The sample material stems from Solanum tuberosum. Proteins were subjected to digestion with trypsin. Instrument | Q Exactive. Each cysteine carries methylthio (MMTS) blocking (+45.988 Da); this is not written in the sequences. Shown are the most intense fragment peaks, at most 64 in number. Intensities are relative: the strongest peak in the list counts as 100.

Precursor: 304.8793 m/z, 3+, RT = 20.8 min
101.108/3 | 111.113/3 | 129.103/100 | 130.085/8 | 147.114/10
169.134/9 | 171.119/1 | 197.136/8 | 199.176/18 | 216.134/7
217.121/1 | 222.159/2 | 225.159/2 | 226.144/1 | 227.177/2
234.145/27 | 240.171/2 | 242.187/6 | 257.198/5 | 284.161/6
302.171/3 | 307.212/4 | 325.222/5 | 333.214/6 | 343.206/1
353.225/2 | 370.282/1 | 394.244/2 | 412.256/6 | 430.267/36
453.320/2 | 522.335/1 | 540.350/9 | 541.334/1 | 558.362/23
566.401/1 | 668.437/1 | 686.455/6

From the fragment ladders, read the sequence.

A neutral mass of 911.616 Da follows from the precursor at m/z 304.8793 with charge 3+.

y fragments, read from the C-terminus, starting with one water and one proton (19.018):
y1 147.114: +128.096 = K
y2 234.145: +87.031 = S
y3 333.214: +99.069 = V
y4 430.267: +97.053 = P
y5 558.362: +128.095 = K
y6 686.455: +128.093 = K
What remains between the final y ion and the whole peptide (MH+)? 226.17 = a gap consistent with L/I + L/I

So far the sequence reads (226.17 Da)KKPVSK, with masses in place of the unread parts.

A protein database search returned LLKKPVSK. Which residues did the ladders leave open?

Gap 226.17 -> LL (226.168)
The peptide's calculated mass is 911.617 Da.

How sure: 99%
Fragment annotation:
ion	m/z
y1-H2O	129.103
y4	430.267
y2	234.145
y5	558.362
y1	147.114
b3-H2O(2+)	169.134
y5-H2O	540.350
y1-NH3	130.085
y2-H2O	216.134
int(PVS)	284.161
y6	686.455
y4-H2O	412.256
y3	333.214
b4(2+)	242.187
int(KK)	257.198
int(KPV)	325.222
imm K	101.108
int(KKPV)	453.320
b2	227.177
y2-NH3	217.121
int(LKK)	370.282
y5-NH3	541.334